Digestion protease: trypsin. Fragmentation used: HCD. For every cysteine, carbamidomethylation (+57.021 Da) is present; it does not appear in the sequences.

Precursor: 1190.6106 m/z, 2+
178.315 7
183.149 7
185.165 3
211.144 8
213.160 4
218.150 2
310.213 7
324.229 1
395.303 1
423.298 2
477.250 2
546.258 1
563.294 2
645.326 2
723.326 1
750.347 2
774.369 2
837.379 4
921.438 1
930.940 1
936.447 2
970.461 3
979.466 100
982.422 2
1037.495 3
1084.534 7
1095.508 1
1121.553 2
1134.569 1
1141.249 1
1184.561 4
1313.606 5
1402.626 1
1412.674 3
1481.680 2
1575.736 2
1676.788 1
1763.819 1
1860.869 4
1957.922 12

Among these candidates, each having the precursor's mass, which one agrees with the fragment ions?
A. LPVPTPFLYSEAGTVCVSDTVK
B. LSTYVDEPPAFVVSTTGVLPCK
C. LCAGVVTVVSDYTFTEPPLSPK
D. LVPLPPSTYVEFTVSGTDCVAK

D; LVPLPPSTYVEFTVSGTDCVAK.

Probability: 99%
Matched peaks:
218.150,y2
477.250,y4
750.347,y7
837.379,y8
936.447,y9
1037.495,y10
1184.561,y11
1313.606,y12
1412.674,y13
1575.736,y14
1676.788,y15
1763.819,y16
1860.869,y17
930.940,y17^2+
1957.922,y18
979.466,y18^2+
1084.534,y20^2+
213.160,b2
310.213,b3
423.298,b4
970.461,y18-H2O^2+
185.165,a2
395.303,a4
183.149,int(PL-CO)
211.144,int(PL)
546.258,int(PPSTY)
645.326,int(PPSTYV)